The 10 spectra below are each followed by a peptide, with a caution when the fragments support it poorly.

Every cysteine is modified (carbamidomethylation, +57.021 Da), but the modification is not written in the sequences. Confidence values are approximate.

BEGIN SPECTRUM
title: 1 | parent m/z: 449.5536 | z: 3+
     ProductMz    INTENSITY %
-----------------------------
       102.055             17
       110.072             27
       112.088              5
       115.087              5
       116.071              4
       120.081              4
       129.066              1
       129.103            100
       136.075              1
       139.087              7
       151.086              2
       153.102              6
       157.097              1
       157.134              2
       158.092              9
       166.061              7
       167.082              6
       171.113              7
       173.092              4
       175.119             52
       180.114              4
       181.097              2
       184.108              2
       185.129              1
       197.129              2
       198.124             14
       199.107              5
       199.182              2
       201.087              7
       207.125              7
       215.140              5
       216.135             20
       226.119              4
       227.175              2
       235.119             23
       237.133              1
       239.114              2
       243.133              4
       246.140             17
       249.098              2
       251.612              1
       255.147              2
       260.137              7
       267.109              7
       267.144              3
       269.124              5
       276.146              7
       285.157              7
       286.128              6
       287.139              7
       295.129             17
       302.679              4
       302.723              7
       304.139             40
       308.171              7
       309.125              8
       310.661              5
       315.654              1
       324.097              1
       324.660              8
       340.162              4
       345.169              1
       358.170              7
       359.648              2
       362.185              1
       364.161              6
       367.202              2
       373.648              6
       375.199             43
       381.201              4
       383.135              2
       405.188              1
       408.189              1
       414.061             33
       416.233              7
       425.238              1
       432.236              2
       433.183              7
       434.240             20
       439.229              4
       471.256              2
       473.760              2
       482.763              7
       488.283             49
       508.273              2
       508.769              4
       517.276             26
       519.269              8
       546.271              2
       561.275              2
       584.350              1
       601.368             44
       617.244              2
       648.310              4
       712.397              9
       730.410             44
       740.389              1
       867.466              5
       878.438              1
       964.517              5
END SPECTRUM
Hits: {"SKS[Phospho]PHELLAER": "99%"}
Modifications: phosphorylation on S3 | Chemical formula: C54H92N17O21P | Precursor error: -0.1 ppm | Measured neutral mass: 1345.639 Da
Matched peaks:
y1: 175.119
y4: 488.283
y6: 730.410
y5: 601.368
y3: 375.199
immonium H: 110.072
y9-H3PO4^2: 517.276
internal PH: 235.119
b2: 216.135
y7^2: 434.240
immonium E: 102.055
b2-H2O: 198.124
y6-H2O: 712.397
y1-NH3: 158.092
b5^2: 309.125
b5-H3PO4: 519.269
b6-H3PO4^2: 324.660
b5-H3PO4^2: 260.137
b3-H3PO4: 285.157
internal AE: 201.087
internal HE: 267.109
y3-NH3: 358.170
y8^2: 482.763
internal PH-CO: 207.125
y2-NH3: 287.139
b6^2: 373.648
internal PHE: 364.161
b2-NH3: 199.107
internal EL-CO: 215.140
y8: 964.517
immonium R-NH3: 112.088
y7: 867.466
b6-H3PO4: 648.310
internal AE-CO: 173.092
b7-H3PO4^2: 381.201
internal EL: 243.133
y4-NH3: 471.256
internal HE-CO: 239.114
internal LL: 227.175
y8-H2O^2: 473.760
internal LA-CO: 157.134
internal LL-CO: 199.182
internal HE-H2O: 249.098
b5: 617.244
b3: 383.135
y5-NH3: 584.350
internal LA: 185.129
y7-H2O^2: 425.238

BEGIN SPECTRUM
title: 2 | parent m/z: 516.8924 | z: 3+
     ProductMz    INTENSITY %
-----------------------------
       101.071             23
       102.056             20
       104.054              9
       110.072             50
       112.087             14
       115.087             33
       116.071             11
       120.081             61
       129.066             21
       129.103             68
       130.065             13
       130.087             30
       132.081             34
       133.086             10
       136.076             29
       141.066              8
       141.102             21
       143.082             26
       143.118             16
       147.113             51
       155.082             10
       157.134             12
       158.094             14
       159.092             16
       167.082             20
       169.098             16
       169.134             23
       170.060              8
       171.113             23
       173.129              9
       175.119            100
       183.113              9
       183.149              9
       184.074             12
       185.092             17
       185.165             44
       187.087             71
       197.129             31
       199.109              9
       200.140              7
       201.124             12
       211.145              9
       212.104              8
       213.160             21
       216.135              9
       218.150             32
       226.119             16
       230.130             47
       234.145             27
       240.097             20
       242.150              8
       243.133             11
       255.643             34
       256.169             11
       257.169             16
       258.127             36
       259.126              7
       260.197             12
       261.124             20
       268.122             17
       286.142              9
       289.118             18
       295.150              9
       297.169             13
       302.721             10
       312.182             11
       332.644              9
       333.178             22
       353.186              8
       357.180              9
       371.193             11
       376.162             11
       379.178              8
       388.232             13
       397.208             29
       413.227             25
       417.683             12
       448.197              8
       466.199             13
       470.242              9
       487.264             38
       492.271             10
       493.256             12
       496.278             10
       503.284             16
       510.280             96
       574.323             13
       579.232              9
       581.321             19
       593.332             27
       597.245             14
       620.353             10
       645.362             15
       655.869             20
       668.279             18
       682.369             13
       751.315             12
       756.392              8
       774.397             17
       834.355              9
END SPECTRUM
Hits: {"ST[Phospho]AHSMATTAPTHR": "35%", "S[Phospho]TAHSMATTAPTHR": "30%", "STAHS[Phospho]MATTAPTHR": "25%", "STAHSMAT[Phospho]TAPTHR": "10%"}
Same sequence; the site is what is uncertain.
Measured neutral mass: 1547.655 Da
Matched peaks for the leading candidate:
y1: 175.119
y4: 510.280
immonium H: 110.072
y4^2: 255.643
y3: 413.227
y6-NH3^2: 333.178
y5: 581.321
b7-H3PO4: 668.279
immonium R-NH3: 112.087
b6-H3PO4: 597.245
y1-NH3: 158.094
y6: 682.369
b5-H3PO4: 466.199
y9^2: 493.256
y2: 312.182
internal TTAP: 371.193
y4-H2O: 492.271
immonium M: 104.054
y2-NH3: 295.150
b4-H3PO4: 379.178

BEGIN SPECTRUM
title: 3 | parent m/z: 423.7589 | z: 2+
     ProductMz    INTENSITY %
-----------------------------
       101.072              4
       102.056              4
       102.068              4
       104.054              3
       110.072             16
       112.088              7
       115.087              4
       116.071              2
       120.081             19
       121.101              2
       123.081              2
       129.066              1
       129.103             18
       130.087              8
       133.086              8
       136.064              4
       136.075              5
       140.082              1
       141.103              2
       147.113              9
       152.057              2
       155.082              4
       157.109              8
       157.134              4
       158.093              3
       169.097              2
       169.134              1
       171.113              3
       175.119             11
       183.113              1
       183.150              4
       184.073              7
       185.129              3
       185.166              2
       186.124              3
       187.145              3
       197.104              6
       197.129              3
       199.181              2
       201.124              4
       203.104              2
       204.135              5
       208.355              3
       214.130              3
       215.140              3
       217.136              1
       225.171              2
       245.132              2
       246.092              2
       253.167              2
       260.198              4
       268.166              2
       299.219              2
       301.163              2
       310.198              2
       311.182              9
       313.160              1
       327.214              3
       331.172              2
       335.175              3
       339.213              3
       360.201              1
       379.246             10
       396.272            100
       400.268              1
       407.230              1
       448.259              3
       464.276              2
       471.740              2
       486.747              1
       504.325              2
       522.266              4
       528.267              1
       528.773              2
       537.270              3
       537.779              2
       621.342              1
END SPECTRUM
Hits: {"IATILMGK": "90%"}
Modifications: none | Chemical formula: C38H71N9O10S | Precursor error: -1.4 ppm | Measured neutral mass: 845.503 Da
Matched peaks:
y1-H2O: 129.103
y1: 147.113
y1-NH3: 130.087
y2: 204.135
a2: 157.134
y4: 448.259
immonium M: 104.054
b2: 185.129
y2-H2O: 186.124
y3: 335.175
b3-H2O: 268.166

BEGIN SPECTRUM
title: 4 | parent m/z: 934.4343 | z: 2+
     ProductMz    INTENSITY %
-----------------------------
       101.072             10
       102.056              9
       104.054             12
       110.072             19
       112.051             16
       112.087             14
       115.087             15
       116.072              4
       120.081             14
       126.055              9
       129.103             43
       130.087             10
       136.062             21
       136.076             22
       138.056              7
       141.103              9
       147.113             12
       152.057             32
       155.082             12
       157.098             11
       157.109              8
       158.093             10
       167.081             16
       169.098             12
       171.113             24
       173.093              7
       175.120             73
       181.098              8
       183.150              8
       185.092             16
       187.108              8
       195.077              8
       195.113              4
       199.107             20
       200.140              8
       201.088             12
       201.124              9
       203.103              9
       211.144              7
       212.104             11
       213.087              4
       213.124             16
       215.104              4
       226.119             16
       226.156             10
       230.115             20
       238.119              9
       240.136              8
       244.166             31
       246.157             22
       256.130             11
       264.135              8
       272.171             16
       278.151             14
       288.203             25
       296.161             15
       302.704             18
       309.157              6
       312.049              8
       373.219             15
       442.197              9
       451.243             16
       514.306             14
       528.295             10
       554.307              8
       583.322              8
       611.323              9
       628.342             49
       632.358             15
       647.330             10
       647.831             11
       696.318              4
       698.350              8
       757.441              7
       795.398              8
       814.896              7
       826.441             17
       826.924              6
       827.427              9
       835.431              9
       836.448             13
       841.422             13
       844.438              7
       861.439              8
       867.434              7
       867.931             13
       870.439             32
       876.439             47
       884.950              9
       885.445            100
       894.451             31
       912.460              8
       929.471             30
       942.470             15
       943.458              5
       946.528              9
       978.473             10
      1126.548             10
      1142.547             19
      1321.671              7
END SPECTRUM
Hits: {"RSAVITEGDGSS[Phospho]PNELR": "75%", "RSAVITEGDGS[Phospho]SPNELR": "10%"}
Same sequence; the site is what is uncertain.
Measured neutral mass: 1866.854 Da
Matched peaks for the leading candidate:
parent-H3PO4^2: 885.445
y1: 175.120
y5: 628.342
b9: 929.471
y2: 288.203
b12-H3PO4: 1142.547
immonium R-NH3: 112.087
y8-H3PO4: 841.422
y1-NH3: 158.093
y5-NH3: 611.323
immonium E: 102.056
b9-NH3: 912.460
y1-H2O: 157.109

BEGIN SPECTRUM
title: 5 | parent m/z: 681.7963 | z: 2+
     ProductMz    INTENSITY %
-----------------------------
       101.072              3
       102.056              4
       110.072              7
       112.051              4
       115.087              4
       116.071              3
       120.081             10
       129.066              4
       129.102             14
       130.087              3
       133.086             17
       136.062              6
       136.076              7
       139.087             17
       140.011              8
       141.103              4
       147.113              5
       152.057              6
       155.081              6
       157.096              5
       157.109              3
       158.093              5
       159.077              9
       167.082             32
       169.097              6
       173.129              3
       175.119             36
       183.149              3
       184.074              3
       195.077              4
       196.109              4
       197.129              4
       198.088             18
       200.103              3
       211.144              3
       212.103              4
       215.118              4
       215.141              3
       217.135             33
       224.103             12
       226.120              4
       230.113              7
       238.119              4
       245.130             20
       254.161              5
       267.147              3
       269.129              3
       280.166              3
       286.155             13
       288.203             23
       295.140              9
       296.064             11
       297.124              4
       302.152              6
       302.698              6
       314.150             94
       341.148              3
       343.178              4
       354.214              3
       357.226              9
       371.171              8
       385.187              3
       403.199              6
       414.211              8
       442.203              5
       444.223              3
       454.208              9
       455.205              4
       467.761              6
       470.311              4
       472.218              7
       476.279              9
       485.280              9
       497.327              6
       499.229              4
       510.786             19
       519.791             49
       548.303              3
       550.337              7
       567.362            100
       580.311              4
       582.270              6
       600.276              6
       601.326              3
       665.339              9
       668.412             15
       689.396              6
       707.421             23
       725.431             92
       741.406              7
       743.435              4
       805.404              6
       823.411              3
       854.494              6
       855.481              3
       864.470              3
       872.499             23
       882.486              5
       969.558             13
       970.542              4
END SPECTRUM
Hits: {"AGS[Phospho]PFGTPLS[Phospho]IR": "99%"}
Modifications: phosphorylation on S3 and phosphorylation on S10 | Chemical formula: C54H89N15O22P2 | Precursor error: -0.1 ppm | Measured neutral mass: 1361.578 Da
Matched peaks:
y5-H3PO4: 567.362
y7-H3PO4: 725.431
y1: 175.119
y8-H3PO4: 872.499
y2: 288.203
b3-H3PO4: 198.088
y6-H3PO4: 668.412
y9-H3PO4: 969.558
b3: 296.064
immonium F: 120.081
b4-H3PO4: 295.140
y3-H3PO4: 357.226
y5: 665.339
y9-H3PO4^2: 485.280
b7-H3PO4: 600.276
internal PFG: 302.152
y7-H2O: 805.404
y7-H2O^2: 403.199
y1-NH3: 158.093
b2: 129.066
y3: 455.205
b6-H3PO4: 499.229
y4-H3PO4: 470.311
y1-H2O: 157.109
y7: 823.411
a2: 101.072

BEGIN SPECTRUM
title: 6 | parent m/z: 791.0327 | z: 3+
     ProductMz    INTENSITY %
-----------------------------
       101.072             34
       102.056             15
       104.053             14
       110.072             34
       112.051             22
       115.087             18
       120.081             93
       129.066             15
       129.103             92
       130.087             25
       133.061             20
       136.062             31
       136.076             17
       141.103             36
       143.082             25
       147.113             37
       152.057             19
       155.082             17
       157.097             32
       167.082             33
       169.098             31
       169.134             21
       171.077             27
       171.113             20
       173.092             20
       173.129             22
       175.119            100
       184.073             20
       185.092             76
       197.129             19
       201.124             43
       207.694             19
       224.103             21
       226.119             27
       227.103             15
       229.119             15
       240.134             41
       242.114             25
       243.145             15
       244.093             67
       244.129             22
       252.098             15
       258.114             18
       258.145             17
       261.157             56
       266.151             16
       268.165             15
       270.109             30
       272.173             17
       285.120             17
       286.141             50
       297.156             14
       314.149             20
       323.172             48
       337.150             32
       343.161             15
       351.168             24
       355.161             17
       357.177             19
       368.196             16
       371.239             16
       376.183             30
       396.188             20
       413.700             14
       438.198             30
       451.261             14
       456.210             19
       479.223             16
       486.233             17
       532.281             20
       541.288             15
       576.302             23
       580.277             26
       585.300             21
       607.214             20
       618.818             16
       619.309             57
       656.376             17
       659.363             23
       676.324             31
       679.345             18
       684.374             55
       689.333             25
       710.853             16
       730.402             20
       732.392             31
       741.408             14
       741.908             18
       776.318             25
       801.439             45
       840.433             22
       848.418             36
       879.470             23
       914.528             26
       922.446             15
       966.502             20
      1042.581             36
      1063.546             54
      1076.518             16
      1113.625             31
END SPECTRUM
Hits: {"AREEVVSS[Phospho]PDGTPSFISIEDR": "50%", "AREEVVS[Phospho]SPDGTPSFISIEDR": "45%"}
Same sequence; the site is what is uncertain.
Measured neutral mass: 2370.076 Da
Matched peaks for the leading candidate:
y1: 175.119
immonium F: 120.081
y5: 619.309
b6: 684.374
y9: 1063.546
y6: 732.392
y7: 879.470
b8-H3PO4: 840.433
b5: 585.300
y8: 966.502
y4: 532.281
a6: 656.376
b4: 486.233
immonium E: 102.056

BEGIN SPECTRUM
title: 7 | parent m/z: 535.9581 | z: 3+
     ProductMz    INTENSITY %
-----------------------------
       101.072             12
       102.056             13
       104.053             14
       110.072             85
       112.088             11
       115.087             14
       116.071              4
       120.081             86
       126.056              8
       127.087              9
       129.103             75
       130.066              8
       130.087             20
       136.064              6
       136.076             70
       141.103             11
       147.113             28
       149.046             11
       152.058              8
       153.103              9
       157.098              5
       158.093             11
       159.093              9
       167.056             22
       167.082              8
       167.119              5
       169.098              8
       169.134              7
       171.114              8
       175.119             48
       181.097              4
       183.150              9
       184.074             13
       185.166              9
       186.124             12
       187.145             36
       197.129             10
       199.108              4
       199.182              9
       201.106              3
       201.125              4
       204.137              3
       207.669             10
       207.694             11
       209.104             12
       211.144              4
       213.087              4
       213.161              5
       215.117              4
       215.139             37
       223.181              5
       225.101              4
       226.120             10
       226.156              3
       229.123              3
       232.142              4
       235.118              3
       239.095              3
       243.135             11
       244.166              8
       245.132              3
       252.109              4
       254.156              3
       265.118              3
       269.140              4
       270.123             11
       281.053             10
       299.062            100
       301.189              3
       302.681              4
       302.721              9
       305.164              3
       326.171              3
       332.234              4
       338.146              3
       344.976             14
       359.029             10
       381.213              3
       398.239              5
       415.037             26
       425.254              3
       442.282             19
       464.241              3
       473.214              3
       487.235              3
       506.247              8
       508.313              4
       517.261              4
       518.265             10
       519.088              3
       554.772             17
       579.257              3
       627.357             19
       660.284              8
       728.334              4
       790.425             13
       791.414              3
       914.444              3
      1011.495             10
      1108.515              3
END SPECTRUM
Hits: {"TLLVAPPSVASHEER": "90%"}
Modifications: none | Chemical formula: C70H116N20O23 | Precursor error: +0.2 ppm | Measured neutral mass: 1604.852 Da
Matched peaks:
immonium H: 110.072
y1: 175.119
b2: 215.139
a2: 187.145
y10^2: 554.772
immonium E: 102.056
y1-NH3: 158.093
immonium R-NH3: 112.088
b2-H2O: 197.129
y9: 1011.495
y9^2: 506.247
y6: 728.334
internal PPSV: 381.213

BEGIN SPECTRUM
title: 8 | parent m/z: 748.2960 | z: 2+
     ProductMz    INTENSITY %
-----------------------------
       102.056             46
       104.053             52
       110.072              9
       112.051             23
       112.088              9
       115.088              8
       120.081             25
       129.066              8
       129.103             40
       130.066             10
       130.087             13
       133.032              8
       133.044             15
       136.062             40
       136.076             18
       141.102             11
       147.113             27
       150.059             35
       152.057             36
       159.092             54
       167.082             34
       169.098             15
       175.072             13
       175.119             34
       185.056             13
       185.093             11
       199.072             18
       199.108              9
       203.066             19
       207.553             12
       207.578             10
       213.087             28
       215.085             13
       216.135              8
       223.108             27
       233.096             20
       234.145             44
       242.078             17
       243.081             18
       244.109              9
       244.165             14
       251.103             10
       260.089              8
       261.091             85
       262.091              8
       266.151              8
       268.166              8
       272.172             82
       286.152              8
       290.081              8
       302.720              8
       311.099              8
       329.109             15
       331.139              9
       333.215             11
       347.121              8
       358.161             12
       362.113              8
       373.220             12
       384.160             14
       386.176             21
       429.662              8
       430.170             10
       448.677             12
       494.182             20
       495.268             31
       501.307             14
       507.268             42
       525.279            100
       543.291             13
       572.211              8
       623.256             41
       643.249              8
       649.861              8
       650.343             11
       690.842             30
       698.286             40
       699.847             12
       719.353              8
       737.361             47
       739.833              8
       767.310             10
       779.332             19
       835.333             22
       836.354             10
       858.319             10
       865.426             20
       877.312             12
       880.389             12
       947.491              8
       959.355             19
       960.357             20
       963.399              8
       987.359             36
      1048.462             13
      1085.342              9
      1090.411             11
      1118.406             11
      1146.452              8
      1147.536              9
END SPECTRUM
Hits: {"DSGSWGAPDPSS[Phospho]PR": "90%", "DSGSWGAPDPS[Phospho]SPR": "10%"}
Same sequence; the site is what is uncertain.
Modifications: phosphorylation on S12 | Chemical formula: C59H87N18O26P | Precursor error: -0.1 ppm | Measured neutral mass: 1494.577 Da
Matched peaks for the leading candidate:
y5-H3PO4: 525.279
y2: 272.172
immonium W: 159.092
y7-H3PO4: 737.361
y5: 623.256
y1: 175.119
y7: 835.333
y9-H3PO4: 865.426
b2: 203.066
b3-H2O: 242.078
b4-H2O: 329.109
b2-H2O: 185.056
a2: 175.072
internal GSW: 331.139
immonium R-NH3: 112.088
b4: 347.121
y9: 963.399
b3: 260.089
b7-H2O: 643.249
b6-H2O: 572.211

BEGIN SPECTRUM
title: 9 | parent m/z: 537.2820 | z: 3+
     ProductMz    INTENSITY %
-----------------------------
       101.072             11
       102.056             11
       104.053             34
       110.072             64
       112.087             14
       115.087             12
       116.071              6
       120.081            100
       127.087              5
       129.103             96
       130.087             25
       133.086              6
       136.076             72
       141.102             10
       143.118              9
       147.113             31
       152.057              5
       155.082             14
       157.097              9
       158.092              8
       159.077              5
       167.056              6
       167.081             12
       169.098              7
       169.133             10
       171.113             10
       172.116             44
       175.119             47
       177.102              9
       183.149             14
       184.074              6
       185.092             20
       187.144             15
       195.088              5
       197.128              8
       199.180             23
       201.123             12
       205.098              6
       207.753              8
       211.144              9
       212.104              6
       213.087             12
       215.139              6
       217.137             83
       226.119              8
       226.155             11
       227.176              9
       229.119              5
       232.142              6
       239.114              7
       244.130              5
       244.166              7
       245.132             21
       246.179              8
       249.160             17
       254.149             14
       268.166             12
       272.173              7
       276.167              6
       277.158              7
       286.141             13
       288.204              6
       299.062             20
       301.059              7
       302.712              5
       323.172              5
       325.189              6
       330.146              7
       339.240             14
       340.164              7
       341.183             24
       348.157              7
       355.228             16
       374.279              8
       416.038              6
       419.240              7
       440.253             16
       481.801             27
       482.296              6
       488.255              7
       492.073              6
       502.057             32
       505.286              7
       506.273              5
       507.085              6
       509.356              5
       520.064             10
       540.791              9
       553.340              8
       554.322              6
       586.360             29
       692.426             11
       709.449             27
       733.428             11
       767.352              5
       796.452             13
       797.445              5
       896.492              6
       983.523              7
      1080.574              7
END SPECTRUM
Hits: {"MILGDPSYFPDKVK": "99%"}
Modifications: none | Chemical formula: C75H116N16O21S | Precursor error: +1.2 ppm | Measured neutral mass: 1608.824 Da
Matched peaks:
immonium F: 120.081
y1-H2O: 129.103
a2: 217.137
immonium Y: 136.076
immonium M: 104.053
y1: 147.113
y5: 586.360
y1-NH3: 130.087
internal PDK: 341.183
b2: 245.132
internal PDKV: 440.253
internal LGD: 286.141
y6: 733.428
y9^2: 540.791
y2: 246.179
y3: 374.279
y8: 983.523
internal PSY-H2O: 330.146
internal FPDK: 488.255
internal PSY: 348.157
y9: 1080.574
y7: 896.492

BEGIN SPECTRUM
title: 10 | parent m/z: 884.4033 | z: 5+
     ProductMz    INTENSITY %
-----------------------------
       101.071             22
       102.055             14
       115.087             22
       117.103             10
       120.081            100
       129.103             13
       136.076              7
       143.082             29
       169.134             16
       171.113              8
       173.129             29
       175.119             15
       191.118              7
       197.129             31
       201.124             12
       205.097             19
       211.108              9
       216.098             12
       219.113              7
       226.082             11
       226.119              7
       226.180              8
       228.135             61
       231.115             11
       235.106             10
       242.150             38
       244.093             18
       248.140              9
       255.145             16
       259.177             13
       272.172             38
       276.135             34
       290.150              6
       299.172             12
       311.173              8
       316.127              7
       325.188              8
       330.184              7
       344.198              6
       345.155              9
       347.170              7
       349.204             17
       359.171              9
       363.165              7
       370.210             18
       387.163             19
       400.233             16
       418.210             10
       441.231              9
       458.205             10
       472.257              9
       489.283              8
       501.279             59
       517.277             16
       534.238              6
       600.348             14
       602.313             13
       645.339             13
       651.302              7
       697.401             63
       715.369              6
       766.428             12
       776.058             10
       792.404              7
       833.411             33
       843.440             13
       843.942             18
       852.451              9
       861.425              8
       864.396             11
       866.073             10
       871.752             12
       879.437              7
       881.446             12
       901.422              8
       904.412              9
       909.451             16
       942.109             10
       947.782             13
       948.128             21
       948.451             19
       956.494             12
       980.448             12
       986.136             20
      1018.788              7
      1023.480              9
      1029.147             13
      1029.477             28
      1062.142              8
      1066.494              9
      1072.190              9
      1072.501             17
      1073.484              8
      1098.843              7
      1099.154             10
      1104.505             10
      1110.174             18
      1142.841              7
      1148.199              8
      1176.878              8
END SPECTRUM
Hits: {"AAVQFGAFSLNEEDDIDGDREEPETRPQPPQDS[Phospho]PVTQPR": "99%"}
Modifications: phosphorylation on S33 | Chemical formula: C184H282N53O72P | Precursor error: +0.7 ppm | Measured neutral mass: 4416.980 Da
Matched peaks:
immonium F: 120.081
y6: 697.401
internal VQ: 228.135
y4: 501.279
b3: 242.150
y2: 272.172
internal QF: 276.135
internal PV: 197.129
b2: 143.082
internal SL-CO: 173.129
immonium Q: 101.071
a2: 115.087
y16-NH3^2: 948.451
internal FG: 205.097
internal NE: 244.093
b4: 370.210
y15-H3PO4^2 M+1: 843.942
y6^2: 349.204
y2-NH3: 255.145
b5: 517.277
internal PV-CO: 169.134
y3: 400.233
y1: 175.119
immonium E: 102.055
y5: 600.348
b7: 645.339
y11-H3PO4^2: 602.313
y15-H3PO4^2: 843.440
y17-H3PO4^2: 956.494
internal SL: 201.124
y7-H3PO4: 766.428
y8-H3PO4: 881.446
internal NE-CO: 216.098
y25^3: 980.448
internal AVQ: 299.172
y7: 864.396
internal NE-H2O: 226.082
b30^3: 1104.505
y24^3: 942.109
internal FS: 235.106
y22^3: 866.073
y8-H3PO4^2: 441.231
internal QF-CO: 248.140
y23^3: 904.412
b9-H2O: 861.425
a5: 489.283
internal AV: 171.113
internal GAFS: 363.165
y29^3: 1142.841
y11^2: 651.302
b9: 879.437
b8: 792.404
y26^3: 1018.788
internal PQ: 226.119
internal AF: 219.113
internal AF-CO: 191.118

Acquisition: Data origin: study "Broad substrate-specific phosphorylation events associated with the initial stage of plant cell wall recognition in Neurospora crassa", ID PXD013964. Material from Neurospora crassa was analysed. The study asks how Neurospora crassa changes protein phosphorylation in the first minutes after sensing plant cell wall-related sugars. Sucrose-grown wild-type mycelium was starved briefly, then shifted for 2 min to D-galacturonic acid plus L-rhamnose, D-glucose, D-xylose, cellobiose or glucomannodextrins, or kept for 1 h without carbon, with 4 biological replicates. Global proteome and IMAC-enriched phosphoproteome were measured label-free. Digest: trypsin. Instrument used: Q Exactive.